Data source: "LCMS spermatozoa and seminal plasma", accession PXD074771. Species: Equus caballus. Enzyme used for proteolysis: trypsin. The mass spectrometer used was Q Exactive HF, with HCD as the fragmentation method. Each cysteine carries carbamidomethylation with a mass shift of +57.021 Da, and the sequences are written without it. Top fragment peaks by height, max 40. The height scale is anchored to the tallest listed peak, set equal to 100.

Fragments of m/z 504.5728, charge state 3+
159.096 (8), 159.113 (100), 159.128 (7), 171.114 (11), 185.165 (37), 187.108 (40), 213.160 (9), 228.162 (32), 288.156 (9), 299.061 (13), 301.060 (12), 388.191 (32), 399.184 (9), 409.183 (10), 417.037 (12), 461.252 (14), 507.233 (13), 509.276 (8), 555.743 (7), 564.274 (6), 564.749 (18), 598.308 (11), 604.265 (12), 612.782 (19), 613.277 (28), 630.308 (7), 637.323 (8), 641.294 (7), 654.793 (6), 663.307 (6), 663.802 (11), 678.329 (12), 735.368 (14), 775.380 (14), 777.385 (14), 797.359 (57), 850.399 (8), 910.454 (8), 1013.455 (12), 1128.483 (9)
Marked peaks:
- 461.252: y4
- 598.308: y5 +H
- 735.368: y6 +H
- 850.399: y7 +D
- 1013.455: y8 +Y
- 507.233: y8 2+
- 612.782: y10 2+ +PN
- 663.307: y11 2+ +T
- 187.108: b2 +SV
- 288.156: b3 +T
- 555.743: y9-NH3 2+
- 604.265: y10-NH3 2+
- 654.793: y11-NH3 2+
- 159.113: a2
Peptide: SVTPNYDHHGAWK
Conf.: very high, 99%
Observed mass: 1510.697 Da | Termini: one end was not made by the enzyme | Residues the ladder does not order: S1-V2, P4-N5, G10-K13